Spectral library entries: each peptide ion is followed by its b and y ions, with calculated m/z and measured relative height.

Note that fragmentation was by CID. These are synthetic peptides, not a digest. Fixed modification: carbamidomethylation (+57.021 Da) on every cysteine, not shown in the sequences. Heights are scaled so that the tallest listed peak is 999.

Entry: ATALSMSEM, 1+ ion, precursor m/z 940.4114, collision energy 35
279.1009 10 y2
357.2133 30 b4
366.1329 30 y3
444.2453 230 b5
497.1734 80 y4
575.2858 210 b6
584.2054 190 y5
662.3178 999 b7
697.2896 160 y6
768.3267 110 y7
791.3604 649 b8
869.3743 20 y8

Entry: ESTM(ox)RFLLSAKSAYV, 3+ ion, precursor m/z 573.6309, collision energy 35
281.1496 50 y2
363.1951 40 y7(2+)
419.7371 80 y8(2+)
439.2187 20 y4
441.2129 160 b7(2+)
465.1650 20 b4
476.2791 10 y9(2+)
497.7549 130 b8(2+)
541.2710 100 b9(2+)
549.8134 20 y10(2+)
567.3137 50 y5
621.2661 10 b5
627.8639 20 y11(2+)
638.3508 130 y6
640.8370 20 b11(2+)
684.3530 20 b12(2+)
701.3816 20 y12(2+)
719.8716 210 b13(2+)
725.3828 420 y7
751.9054 70 y13(2+)
768.3345 10 b6
801.4033 999 b14(2+)
838.4669 210 y8
881.4186 50 b7
951.5510 10 y9
994.5026 30 b8
1152.5718 30 b10

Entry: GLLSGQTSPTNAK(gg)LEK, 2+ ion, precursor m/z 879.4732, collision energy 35
276.1554 30 y2
284.1969 30 b3
371.2289 30 b4
389.2395 100 y3
428.2504 30 b5
507.7826 20 y8(2+)
551.2986 10 y9(2+)
556.3090 100 b6
601.8224 40 y10(2+)
631.3774 120 y4
657.3566 170 b7
665.8517 10 y11(2+)
685.3572 50 b13(2+)
694.3624 190 y12(2+)
702.4145 120 y5
737.8784 400 y13(2+)
741.8992 40 b14(2+)
744.3887 100 b8
794.4205 200 y14(2+)
806.4205 80 b15(2+)
816.4574 120 y6
841.4414 60 b9
850.9625 80 y15(2+)
917.5051 20 y7
942.4891 40 b10
1014.5579 999 y8
1056.5320 70 b11
1101.5898 559 y9
1127.5691 40 b12
1202.6376 470 y10
1330.6962 70 y11
1369.7070 110 b13
1387.7175 130 y12
1474.7496 80 y13
1482.7911 40 b14
1611.8336 50 b15